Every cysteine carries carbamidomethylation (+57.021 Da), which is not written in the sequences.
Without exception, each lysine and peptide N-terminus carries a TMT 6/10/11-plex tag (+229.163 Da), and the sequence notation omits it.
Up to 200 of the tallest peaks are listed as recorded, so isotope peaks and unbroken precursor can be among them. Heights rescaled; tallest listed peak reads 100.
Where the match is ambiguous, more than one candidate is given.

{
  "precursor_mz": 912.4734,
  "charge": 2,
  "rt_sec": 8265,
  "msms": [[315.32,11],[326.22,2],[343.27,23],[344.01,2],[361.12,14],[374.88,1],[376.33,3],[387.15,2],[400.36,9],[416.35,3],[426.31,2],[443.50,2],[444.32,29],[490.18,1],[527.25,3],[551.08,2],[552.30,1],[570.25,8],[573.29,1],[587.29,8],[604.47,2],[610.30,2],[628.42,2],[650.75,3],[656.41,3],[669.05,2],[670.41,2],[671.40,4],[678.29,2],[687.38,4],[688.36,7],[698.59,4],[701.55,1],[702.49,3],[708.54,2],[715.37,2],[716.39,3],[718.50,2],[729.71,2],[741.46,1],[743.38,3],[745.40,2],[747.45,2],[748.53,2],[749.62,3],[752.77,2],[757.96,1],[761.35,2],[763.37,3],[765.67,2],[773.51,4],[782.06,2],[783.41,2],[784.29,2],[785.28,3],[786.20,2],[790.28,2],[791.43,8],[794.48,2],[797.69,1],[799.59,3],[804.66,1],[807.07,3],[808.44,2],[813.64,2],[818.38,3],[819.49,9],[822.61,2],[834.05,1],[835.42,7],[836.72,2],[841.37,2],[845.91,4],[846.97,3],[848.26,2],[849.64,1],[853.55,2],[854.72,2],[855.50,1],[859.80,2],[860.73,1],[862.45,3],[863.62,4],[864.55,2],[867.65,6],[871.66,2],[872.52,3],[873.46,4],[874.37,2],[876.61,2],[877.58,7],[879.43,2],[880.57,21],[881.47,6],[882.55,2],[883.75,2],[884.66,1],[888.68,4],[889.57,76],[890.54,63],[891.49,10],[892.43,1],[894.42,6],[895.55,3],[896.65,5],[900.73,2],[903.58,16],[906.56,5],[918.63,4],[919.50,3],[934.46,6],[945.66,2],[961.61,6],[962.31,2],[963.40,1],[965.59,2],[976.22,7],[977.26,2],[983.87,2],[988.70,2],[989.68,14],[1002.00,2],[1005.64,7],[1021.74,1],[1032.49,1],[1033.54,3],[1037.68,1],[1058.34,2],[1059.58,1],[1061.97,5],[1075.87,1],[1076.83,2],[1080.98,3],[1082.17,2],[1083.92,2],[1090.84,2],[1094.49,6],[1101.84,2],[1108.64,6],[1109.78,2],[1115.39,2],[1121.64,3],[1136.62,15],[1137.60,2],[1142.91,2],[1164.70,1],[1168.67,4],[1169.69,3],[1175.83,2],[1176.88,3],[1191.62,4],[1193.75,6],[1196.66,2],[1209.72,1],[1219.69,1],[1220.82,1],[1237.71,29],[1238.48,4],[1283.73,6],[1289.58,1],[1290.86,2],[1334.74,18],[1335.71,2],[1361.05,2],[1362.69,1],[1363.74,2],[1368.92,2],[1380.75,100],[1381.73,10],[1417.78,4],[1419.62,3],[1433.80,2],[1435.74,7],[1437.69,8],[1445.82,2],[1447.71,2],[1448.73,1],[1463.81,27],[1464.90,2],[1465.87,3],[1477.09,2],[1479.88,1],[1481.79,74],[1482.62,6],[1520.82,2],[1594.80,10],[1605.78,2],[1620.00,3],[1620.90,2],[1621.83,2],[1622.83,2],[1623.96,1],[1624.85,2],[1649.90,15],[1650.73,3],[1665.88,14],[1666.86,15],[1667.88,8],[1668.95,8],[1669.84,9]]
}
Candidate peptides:
1. ITPS(fo)YVAFTPEGER, favoured, 75%
2. anything else, outside chance, 25%
Peak assignments: 1380.75 is y12+, 1481.79 is y13+, 1237.71 is b9+, 444.32 is b2+, 1463.81 is b11+, 343.27 is b1+, 1334.74 is b10+, 903.58 is prec-H2O++, 1649.90 is b13+, 1136.62 is b8+, 361.12 is y3+, 989.68 is b7+, 315.32 is a1+, 1381.73 is y12+ 13C, 819.49 is b5+, 587.29 is y5+, 791.43 is a5+, 570.25 is y5-NH3+, 688.36 is y6+, 835.42 is y7+, 1283.73 is y11+, 1108.64 is a8+, 1482.62 is y13+ 13C, 961.61 is a7+, 906.56 is y8+, 918.63 is b6+, 1168.67 is y10+, 671.40 is y6-NH3+, 818.38 is y7-NH3+, 919.50 is b6+ 13C, 656.41 is b4+, 416.35 is a2+, 1650.73 is b13+ 13C, 1169.69 is y10+ 13C, 1464.90 is b11+ 13C, 1335.71 is b10+ 13C, 1137.60 is b8+ 13C

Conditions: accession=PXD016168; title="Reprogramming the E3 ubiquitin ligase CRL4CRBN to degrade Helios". Sample origin: Homo sapiens. Conditions of this sample: run type: fraction series; strain: Jurkat; material: cells; health: T-cell acute lymphoblastic leukemia cell line; time: 4 hours; tmt channels: vehicle (DMSO) x3, ALV1 1 µM, ALV2 1 µM; fraction: 13. Protease: trypsin. Data were collected with CID fragmentation on Orbitrap Fusion Lumos. MS2 resolution: low (0.5 m/z tolerance).